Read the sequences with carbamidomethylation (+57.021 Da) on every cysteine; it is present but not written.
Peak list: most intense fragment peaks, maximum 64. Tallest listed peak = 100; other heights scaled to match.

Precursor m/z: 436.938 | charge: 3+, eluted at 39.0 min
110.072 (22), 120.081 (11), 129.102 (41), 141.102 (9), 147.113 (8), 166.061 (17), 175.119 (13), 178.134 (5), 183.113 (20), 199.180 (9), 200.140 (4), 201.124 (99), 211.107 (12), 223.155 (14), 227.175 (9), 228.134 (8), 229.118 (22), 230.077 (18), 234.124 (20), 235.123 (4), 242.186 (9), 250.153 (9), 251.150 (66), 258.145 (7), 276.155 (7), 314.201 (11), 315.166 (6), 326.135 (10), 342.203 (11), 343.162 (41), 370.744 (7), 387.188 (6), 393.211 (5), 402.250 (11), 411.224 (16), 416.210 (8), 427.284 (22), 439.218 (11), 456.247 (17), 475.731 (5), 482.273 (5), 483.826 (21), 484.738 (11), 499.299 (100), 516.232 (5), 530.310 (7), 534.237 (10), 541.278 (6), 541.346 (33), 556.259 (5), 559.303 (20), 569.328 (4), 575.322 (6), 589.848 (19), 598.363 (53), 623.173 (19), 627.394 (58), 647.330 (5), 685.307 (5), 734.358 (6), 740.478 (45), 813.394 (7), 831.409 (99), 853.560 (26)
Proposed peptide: LNDLLIKPVQR, probability 0.99
Modifications: none | Formula: C59H105N17O16 | Backbone bonds with an ion: 9 of 10 | Taxon: Homo sapiens | Observed mass: 1307.792 Da | Stretches of unproven order: V9-Q10
Fragment annotation: 175.119: y1+ | 402.250: y3+ | 499.299: y4+ | 250.153: y4++ | 627.394: y5+ | 314.201: y5++ | 740.478: y6+ | 370.744: y6++ | 853.560: y7+ | 427.284: y7++ | 483.826: y8++ | 541.346: y9++ | 598.363: y10++ | 228.134: b2+ | 343.162: b3+ | 456.247: b4+ | 569.328: b5+ | 482.273: y4-NH3+ | 589.848: y10-NH3++ | 211.107: b2-NH3+ | 326.135: b3-NH3+ | 439.218: b4-NH3+ | 200.140: a2+ | 315.166: a3+ | 199.180: int. LL-CO | 201.124: int. DL-CO | 227.175: int. LL | 229.118: int. DL | 230.077: int. ND | 242.186: int. IK | 342.203: int. DLL

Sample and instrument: The sample was sourced from Homo sapiens. Fragment ions were generated by HCD.